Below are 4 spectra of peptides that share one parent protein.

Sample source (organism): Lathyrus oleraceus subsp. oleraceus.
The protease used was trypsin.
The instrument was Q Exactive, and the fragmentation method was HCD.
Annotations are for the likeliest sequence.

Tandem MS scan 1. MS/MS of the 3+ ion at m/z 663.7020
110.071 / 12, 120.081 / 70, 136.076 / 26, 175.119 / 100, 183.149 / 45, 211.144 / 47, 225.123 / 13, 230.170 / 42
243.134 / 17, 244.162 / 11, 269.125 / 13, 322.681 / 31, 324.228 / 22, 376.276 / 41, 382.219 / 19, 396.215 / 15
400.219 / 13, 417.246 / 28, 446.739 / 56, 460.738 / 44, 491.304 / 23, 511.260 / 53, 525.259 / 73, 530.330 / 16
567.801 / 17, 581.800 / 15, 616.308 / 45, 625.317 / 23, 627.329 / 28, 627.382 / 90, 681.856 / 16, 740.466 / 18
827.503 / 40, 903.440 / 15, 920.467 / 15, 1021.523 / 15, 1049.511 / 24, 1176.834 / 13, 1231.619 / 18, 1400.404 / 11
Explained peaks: 175.119 [y1 +R], 417.246 [y3 +LE], 530.330 [y4 +I], 627.382 [y5 +P], 740.466 [y6 +L], 827.503 [y7 +S], 322.681 [b3^2 +(tmt)-REE], 396.215 [b4^2 +F], 920.467 [b5 +E], 460.738 [b5^2], 1049.511 [b6 +E], 525.259 [b6^2], 581.800 [b7^2 +L], 625.317 [b8^2 +S], 681.856 [b9^2 +L], 400.219 [y3-NH3], 627.329 [b3-NH3], 903.440 [b5-NH3], 1231.619 [b8-H2O], 616.308 [b8-H2O^2], 183.149 [int. LP-CO], 211.144 [int. LP], 225.123 [int. EL-H2O], 243.134 [int. EL], 324.228 [int. LPI], 120.081 [imm F], 230.170 [cleaved tag]
Best candidate: (tmt)-REEFEELSLPILER
Match confidence: confident
Other candidates: n/a

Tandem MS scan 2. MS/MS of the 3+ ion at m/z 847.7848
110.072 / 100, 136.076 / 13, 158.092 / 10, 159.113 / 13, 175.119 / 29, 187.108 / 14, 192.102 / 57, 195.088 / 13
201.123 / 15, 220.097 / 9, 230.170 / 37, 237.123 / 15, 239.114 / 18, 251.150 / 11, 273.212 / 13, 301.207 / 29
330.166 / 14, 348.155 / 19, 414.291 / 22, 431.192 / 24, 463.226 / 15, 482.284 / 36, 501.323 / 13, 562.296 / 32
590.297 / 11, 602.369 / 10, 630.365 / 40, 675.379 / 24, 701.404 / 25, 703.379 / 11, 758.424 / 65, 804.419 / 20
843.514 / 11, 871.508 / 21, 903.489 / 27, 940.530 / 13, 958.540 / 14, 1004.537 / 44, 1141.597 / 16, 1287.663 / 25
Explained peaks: 175.119 [y1 +R], 463.226 [y5], 562.296 [y6 +V], 675.379 [y7 +I], 804.419 [y8 +E], 903.489 [y9 +V], 1004.537 [y10 +T], 1141.597 [y11 +H], 301.207 [b1 +(tmt)-A], 414.291 [b2 +L], 501.323 [b3 +S], 630.365 [b4 +E], 701.404 [b5 +A], 758.424 [b6 +G], 871.508 [b7 +L], 958.540 [b8 +S], 1287.663 [b11 +VDD], 158.092 [y1-NH3], 940.530 [b8-H2O], 273.212 [a1], 602.369 [a4], 843.514 [a7], 159.113 [int. SV-CO], 187.108 [int. SV], 201.123 [int. LS], 239.114 [int. HT], 251.150 [int. IH], 330.166 [int. LSE], 110.072 [imm H], 230.170 [cleaved tag]
Best candidate: (tmt)-ALSEAGLSVDDIHTVEIVGSGSR
Match confidence: confident
Other candidates: n/a

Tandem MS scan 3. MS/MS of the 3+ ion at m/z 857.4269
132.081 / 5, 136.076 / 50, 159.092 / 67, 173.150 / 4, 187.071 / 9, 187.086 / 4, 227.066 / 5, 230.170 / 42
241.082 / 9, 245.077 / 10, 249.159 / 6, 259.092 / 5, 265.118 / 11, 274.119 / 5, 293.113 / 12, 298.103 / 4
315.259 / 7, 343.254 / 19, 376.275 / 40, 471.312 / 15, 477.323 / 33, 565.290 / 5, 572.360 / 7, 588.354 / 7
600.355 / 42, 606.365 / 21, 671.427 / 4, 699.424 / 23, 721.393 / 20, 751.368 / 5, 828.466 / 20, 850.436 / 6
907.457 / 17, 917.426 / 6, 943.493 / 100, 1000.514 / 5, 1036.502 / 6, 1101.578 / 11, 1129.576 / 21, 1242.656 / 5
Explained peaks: 376.275 [y1 +K(tmt)], 477.323 [y2 +T], 606.365 [y3 +E], 721.393 [y4 +D], 850.436 [y5 +E], 907.457 [y6 +G], 1036.502 [y7 +E], 343.254 [b1 +(tmt)-L], 471.312 [b2 +Q], 600.355 [b3 +E], 699.424 [b4 +V], 828.466 [b5 +E], 943.493 [b6 +D], 1129.576 [b7 +W], 1242.656 [b8 +L], 588.354 [y3-H2O], 315.259 [a1], 572.360 [a3], 671.427 [a4], 1101.578 [a7], 187.071 [int. EG], 227.066 [int. ED-H2O], 241.082 [int. EE-H2O], 245.077 [int. ED], 259.092 [int. EE], 265.118 [int. YE-CO], 293.113 [int. YE], 136.076 [imm Y], 159.092 [imm W], 230.170 [cleaved tag]
Best candidate: (tmt)-LQEVEDWLYEEGEDETK(tmt)
Match confidence: confident
Other candidates: n/a

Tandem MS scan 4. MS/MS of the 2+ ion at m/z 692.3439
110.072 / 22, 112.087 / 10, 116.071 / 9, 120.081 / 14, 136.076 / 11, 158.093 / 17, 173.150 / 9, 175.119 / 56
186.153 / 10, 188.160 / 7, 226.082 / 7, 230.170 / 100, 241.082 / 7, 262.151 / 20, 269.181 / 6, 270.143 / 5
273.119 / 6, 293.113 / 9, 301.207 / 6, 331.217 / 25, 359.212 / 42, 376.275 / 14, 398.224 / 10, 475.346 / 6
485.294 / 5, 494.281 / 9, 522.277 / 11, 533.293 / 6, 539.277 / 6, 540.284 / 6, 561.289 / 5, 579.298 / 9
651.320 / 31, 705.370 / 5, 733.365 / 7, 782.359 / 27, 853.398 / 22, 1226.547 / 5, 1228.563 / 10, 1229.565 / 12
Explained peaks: 175.119 [y1 +R], 733.365 [y6], 359.212 [b1 +(tmt)-E], 522.277 [b2 +Y], 651.320 [b3 +E], 782.359 [b4 +M], 853.398 [b5 +A], 158.093 [y1-NH3], 273.119 [y2-NH3], 331.217 [a1], 494.281 [a2], 293.113 [int. YE], 112.087 [imm R-NH3], 136.076 [imm Y], 230.170 [cleaved tag]
Best candidate: (tmt)-EYEMALQDR
Match confidence: confident
Other candidates: n/a

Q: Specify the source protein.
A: Ig-like domain-containing protein (KIW84_077127, A0A9D4VYB9, Pisum sativum).

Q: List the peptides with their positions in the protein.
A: REEFEELSLPILER (300-313), ALSEAGLSVDDIHTVEIVGSGSR (321-343), EYEMALQDR (605-613), LQEVEDWLYEEGEDETK (656-672).

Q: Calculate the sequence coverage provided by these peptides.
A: Out of 849 residues, 63; that is 7%.